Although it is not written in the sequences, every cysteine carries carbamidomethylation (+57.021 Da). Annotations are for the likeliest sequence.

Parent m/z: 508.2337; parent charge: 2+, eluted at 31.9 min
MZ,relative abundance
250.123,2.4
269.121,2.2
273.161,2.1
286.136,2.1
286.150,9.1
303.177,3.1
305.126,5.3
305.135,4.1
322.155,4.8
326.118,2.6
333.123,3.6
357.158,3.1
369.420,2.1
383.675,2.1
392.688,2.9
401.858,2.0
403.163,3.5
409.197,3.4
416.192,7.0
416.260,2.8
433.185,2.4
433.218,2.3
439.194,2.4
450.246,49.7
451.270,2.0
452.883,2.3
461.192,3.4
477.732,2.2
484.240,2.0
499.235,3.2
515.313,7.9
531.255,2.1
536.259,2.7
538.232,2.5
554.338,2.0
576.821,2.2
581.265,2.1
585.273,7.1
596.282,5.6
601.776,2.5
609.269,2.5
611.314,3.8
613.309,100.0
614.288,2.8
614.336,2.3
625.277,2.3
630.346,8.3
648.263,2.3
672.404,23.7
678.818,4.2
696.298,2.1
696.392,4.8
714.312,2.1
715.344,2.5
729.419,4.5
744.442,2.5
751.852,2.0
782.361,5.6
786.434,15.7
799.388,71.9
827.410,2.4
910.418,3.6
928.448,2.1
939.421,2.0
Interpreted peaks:
303.177,y2
450.246,y3
613.309,y4
799.388,y5
403.163,b3
286.150,y2-NH3
433.218,y3-NH3
596.282,y4-NH3
782.361,y5-NH3
910.418,y6-H2O
499.235,precursor-H2O++
439.194,internal-YFQ
625.277,internal-WYFQ
Rank 1: SEWYFQR
How sure: high
Formula: C48H62N12O13
Theoretical neutral mass: 1014.4559 Da
Precursor error: -3.0 ppm
Backbone bonds with an ion: 4 of 6
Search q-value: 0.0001
Species: Caulobacter vibrioides
Order taken from the database: S1-E2, Q6-R7

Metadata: Species sampled: Caulobacter vibrioides NA1000. Conditions of this sample: strain: NA1000; material: whole cells. Protease: trypsin. Instrument = timsTOF Pro.